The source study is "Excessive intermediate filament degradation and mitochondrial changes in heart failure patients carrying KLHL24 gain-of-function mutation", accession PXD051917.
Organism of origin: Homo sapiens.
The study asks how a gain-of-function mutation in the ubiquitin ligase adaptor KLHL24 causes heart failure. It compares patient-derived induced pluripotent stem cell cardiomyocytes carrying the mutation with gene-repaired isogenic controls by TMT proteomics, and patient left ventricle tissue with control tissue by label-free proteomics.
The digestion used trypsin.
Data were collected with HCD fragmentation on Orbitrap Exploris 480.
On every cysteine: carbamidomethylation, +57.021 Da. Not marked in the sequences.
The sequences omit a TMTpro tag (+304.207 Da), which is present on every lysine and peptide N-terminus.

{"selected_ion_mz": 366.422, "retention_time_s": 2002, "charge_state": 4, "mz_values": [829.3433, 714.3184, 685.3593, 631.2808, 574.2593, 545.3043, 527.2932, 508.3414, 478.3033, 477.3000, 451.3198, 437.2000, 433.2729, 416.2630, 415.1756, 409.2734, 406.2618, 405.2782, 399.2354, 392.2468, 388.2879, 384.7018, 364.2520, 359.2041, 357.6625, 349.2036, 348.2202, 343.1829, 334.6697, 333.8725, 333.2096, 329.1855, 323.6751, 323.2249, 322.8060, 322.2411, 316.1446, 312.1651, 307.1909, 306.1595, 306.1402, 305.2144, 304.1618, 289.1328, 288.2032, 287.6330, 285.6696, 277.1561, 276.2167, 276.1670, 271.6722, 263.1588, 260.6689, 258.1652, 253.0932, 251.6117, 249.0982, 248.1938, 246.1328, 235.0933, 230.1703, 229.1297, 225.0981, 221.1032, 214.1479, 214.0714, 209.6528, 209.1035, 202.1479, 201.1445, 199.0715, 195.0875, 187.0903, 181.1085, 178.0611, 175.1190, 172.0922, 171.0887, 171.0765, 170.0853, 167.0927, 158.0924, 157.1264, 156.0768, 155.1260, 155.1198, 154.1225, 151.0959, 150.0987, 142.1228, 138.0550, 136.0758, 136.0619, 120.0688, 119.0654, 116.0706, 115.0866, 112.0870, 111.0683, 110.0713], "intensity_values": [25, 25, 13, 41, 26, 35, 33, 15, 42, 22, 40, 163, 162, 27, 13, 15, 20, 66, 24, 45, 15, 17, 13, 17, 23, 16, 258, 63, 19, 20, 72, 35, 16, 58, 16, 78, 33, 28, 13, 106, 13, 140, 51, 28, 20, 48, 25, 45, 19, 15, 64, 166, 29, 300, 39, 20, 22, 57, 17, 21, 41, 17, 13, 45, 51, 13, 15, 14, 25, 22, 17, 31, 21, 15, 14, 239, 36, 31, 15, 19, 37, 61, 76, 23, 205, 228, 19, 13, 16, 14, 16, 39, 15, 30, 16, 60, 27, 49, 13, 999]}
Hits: {"QHDM(+15.99)GHMMR": "confident"}
Theoretical neutral mass: 1461.6600 Da
Share of listed intensity explained: 43%
Bonds covered: 8 of 8
Organism: Homo sapiens
Observed mass: 1461.659 Da
Order taken from the database: none
Ion assignments:
m/z 175.1190: y1
m/z 306.1595: y2
m/z 437.2000: y3
m/z 574.2593: y4
m/z 287.6330: y4 2+
m/z 631.2808: y5
m/z 316.1446: y5 2+
m/z 433.2729: b1
m/z 285.6696: b2 2+
m/z 685.3593: b3
m/z 343.1829: b3 2+
m/z 158.0924: y1-NH3
m/z 289.1328: y2-NH3
m/z 714.3184: y6-CH4SO
m/z 829.3433: y7-CH4SO
m/z 277.1561: b2-NH3 2+
m/z 334.6697: b3-NH3 2+
m/z 405.2782: a1
m/z 110.0713: immonium H
m/z 112.0870: immonium R-NH3
m/z 305.2144: tag ion